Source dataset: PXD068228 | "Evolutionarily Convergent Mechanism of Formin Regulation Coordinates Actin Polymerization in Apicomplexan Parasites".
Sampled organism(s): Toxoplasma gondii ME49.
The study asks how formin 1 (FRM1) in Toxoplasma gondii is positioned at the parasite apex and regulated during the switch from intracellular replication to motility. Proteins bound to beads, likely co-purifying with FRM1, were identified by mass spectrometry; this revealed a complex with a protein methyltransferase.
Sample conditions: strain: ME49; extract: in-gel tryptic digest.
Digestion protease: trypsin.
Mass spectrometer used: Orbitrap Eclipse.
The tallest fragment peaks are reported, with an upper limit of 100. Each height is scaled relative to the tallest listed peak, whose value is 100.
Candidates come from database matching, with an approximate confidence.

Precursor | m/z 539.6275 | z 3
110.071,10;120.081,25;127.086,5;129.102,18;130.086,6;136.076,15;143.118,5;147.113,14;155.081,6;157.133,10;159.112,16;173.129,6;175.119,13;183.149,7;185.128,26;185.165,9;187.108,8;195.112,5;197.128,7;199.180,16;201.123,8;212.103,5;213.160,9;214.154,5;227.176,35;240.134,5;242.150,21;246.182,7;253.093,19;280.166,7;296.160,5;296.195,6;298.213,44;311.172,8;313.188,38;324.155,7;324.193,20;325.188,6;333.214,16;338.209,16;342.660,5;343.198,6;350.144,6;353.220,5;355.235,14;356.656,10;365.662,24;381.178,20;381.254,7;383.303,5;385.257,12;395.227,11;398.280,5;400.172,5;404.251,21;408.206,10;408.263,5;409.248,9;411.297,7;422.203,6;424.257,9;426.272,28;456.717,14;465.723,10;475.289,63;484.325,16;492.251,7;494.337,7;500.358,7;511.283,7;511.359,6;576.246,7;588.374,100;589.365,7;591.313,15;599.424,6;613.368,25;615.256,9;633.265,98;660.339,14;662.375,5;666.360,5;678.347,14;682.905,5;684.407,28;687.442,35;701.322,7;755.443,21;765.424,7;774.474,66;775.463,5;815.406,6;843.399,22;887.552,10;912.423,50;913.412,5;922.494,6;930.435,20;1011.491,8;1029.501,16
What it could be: {"DHPPEGPLSVLAASVK": "99%"}
Modified residues: none; Chemical formula: C72H117N19O23; Error: +2.3 ppm; Explained intensity: 57%; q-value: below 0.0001; Taxon: Toxoplasma gondii; Precursor neutral mass: 1615.861 Da
Explained peaks:
  110.07 immonium H
  127.09 int(GP-CO)
  129.10 y1-H2O+
  130.09 y1-NH3+
  147.11 y1+
  155.08 int(GP)
  157.13 int(LA-CO)
  159.11 int(SV-CO)
  173.13 int(LS-CO)
  185.13 int(LA)
  185.17 int(VL-CO)
  187.11 int(SV)
  195.11 int(PP)
  201.12 int(LS)
  213.16 int(VL)
  246.18 y2+
  253.09 b2+
  324.16 int(PPE)
  333.21 y3+
  343.20 int(LAAS)
  350.14 b3+
  355.24 int(VLAA)
  356.66 b7-H2O++
  365.66 b7++
  381.18 int(PPEG)
  404.25 y4+
  422.20 b8++
  456.72 b9-H2O++
  465.72 b9++
  475.29 y5+
  576.25 b5+
  588.37 y6+
  591.31 int(PPEGPL)
  615.26 b6-H2O+
  633.27 b6+
  687.44 y7+
  774.47 y8+
  815.41 a8+
  843.40 b8+
  887.55 y9+
  912.42 b9-H2O+
  930.44 b9+
  1011.49 b10-H2O+
  1029.50 b10+